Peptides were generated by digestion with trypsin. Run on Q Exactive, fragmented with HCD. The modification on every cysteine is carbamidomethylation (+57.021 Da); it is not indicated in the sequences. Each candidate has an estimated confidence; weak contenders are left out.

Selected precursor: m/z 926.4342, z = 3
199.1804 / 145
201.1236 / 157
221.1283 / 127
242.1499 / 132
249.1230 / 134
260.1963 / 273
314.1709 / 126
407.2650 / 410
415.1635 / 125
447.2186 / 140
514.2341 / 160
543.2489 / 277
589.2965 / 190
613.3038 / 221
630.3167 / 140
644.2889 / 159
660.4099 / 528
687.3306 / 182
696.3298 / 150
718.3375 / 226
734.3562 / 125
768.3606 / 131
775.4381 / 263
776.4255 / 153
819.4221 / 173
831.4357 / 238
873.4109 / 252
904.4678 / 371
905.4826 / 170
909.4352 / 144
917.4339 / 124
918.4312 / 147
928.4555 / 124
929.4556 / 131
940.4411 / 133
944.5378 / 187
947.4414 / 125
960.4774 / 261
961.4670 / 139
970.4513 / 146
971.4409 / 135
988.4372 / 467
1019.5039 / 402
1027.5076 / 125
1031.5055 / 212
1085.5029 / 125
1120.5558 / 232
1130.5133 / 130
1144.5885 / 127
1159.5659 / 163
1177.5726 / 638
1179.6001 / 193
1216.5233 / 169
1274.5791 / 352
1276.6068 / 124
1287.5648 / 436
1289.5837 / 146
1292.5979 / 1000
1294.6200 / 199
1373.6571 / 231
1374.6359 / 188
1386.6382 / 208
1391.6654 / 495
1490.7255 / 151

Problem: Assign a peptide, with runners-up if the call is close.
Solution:
* ALETSQGWDPMAVVDGTDEDGPVFLK	secure, 99%

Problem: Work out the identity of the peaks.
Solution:
- 260.1963: y2
- 407.2650: y3
- 660.4099: y6
- 775.4381: y7
- 904.4678: y8
- 1019.5039: y9
- 1120.5558: y10
- 1177.5726: y11
- 589.2965: y11^2+
- 1292.5979: y12
- 1391.6654: y13
- 696.3298: y13^2+
- 1490.7255: y14
- 314.1709: b3
- 630.3167: b6
- 687.3306: b7
- 873.4109: b8
- 988.4372: b9
- 1085.5029: b10
- 1216.5233: b11
- 1287.5648: b12
- 1386.6382: b13
- 1159.5659: y11-H2O
- 1274.5791: y12-H2O
- 1373.6571: y13-H2O
- 1374.6359: y13-NH3
- 415.1635: internal DPMA
- 613.3038: internal PMAVVD

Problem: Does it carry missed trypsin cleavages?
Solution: Missed sites: 0.

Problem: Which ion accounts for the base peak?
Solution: The peak at m/z 1292.5979 comes from y12, that is, the last 12 residues (DGTDEDGPVFLK), charge 1+.

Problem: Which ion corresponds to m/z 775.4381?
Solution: At m/z 775.4381: y7, corresponding to the last 7 residues (DGPVFLK), charge 1+.